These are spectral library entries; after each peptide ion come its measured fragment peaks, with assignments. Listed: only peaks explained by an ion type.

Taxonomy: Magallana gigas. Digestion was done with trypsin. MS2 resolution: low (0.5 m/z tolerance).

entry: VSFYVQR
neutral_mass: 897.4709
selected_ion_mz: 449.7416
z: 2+
- 159.11 80 a(2)
- 175.11 42 y(1)
- 187.14 207 b(2)
- 286.21 37 y(2)-NH3
- 303.29 90 y(2)
- 316.23 188 b(3)-H2O
- 334.28 37 b(3)
- 356.85 354 y(5)^2+
- 402.36 272 y(3)
- 403.35 23 y(3) 13C
- 440.89 499 prec-H2O^2+
- 479.25 22 b(4)-H2O
- 497.20 77 b(4)
- 565.30 448 y(4)
- 566.23 59 y(4) 13C
- 596.31 60 b(5)
- 712.40 999 y(5)
- 713.40 129 y(5) 13C
- 724.35 45 b(6)
- 781.37 29 y(6)-H2O
- 799.41 190 y(6)
- 800.39 28 y(6) 13C
Assignment confidence: near certain, 99%

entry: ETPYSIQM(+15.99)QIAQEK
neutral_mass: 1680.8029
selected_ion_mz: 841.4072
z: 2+
- 276.19 13 y(2)
- 404.26 34 y(3)
- 473.17 22 b(4)-H2O
- 475.31 103 y(4)
- 476.38 14 y(4) 13C
- 588.36 27 y(5)
- 673.39 42 b(6)-H2O
- 691.37 15 b(6)
- 716.49 37 y(6)
- 717.65 84 y(12)-H2O^2+
- 726.60 999 y(12)^2+
- 777.00 22 y(13)^2+
- 819.37 36 b(7)
- 863.49 60 y(7)
- 864.51 22 y(7) 13C
- 948.39 18 b(8)-H2O
- 974.50 35 y(8)-NH3
- 991.51 185 y(8)
- 992.53 74 y(8) 13C
- 1104.59 43 y(9)
- 1105.65 23 y(9) 13C
- 1189.57 70 b(10)-H2O
- 1191.63 115 y(10)
- 1192.65 52 y(10) 13C
- 1207.56 39 b(10)
- 1208.66 18 b(10) 13C
- 1260.60 22 b(11)-H2O
- 1278.64 23 b(11)
- 1279.58 16 b(11) 13C
- 1406.78 22 b(12)
Assignment confidence: near certain, 99%

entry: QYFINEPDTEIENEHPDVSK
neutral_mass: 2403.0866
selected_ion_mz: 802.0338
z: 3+
- 422.20 103 b(3)-NH3
- 545.23 261 y(5)
- 546.22 68 y(5) 13C
- 584.53 56 y(10)^2+
- 682.35 59 y(6)
- 699.50 142 y(12)^2+
- 777.33 141 b(6)-H2O
- 778.34 277 b(6)-NH3
- 779.31 148 b(6)-NH3 13C
- 793.38 144 y(7)-H2O
- 861.03 175 y(15)-H2O^2+
- 870.07 279 y(15)^2+
- 921.59 286 b(15)-H2O^2+
- 925.51 60 y(8)
- 927.07 999 y(16)^2+
- 930.35 107 b(15)^2+
- 983.53 331 y(17)^2+
- 1027.61 173 b(17)-H2O^2+
- 1057.13 509 y(18)^2+
- 1077.21 126 b(18)-H2O^2+
- 1120.50 80 b(19)-H2O^2+
Assignment confidence: near certain, 99%

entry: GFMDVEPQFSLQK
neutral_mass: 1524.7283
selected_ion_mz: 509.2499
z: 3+
- 177.10 54 a(2)
- 205.04 75 b(2)
- 311.72 49 y(5)^2+
- 424.38 821 y(7)^2+
- 452.56 110 b(8)^2+
- 475.32 132 y(4)
- 488.83 999 y(8)^2+
- 532.19 46 b(5)-H2O
- 538.42 89 y(9)^2+
- 550.25 514 b(5)
- 551.27 71 b(5) 13C
- 595.84 185 y(10)^2+
- 622.37 237 y(5)
- 623.43 67 y(5) 13C
- 652.47 84 y(11)-H2O^2+
- 661.46 840 y(11)^2+
- 679.26 289 b(6)
- 847.49 109 y(7)
- 904.43 54 b(8)
Assignment confidence: near certain, 99%

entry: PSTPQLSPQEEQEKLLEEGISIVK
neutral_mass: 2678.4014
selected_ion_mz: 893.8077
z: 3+
- 616.54 36 y(6)
- 745.57 66 y(7)
- 799.01 323 y(21)^3+
- 807.88 31 y(14)^2+
- 832.90 351 y(22)^3+
- 872.70 46 y(15)^2+
- 874.57 59 y(8)
- 968.23 32 b(17)^2+
- 985.29 430 y(17)^2+
- 987.62 85 y(9)
- 988.67 34 y(9) 13C
- 1028.87 368 y(18)^2+
- 1085.49 213 y(19)^2+
- 1100.61 48 y(10)
- 1101.56 30 y(10) 13C
- 1149.43 62 y(20)^2+
- 1197.93 999 y(21)^2+
- 1217.75 34 b(22)^2+
- 1248.51 91 y(22)^2+
- 1291.88 63 y(23)^2+
Assignment confidence: near certain, 99%

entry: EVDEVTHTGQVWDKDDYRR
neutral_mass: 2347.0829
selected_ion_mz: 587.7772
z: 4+
- 247.75 654 y(3)^2+
- 326.17 29 b(3)-H2O
- 577.43 141 y(8)^2+
- 626.34 371 y(15)^3+
- 669.04 90 y(16)^3+
- 707.43 290 y(17)^3+ or y(5)-NH3
- 769.88 60 y(12)^2+
- 861.60 105 b(15)-H2O^2+
- 919.09 999 b(16)-H2O^2+
- 928.12 89 b(16)^2+
Assignment confidence: near certain, 99%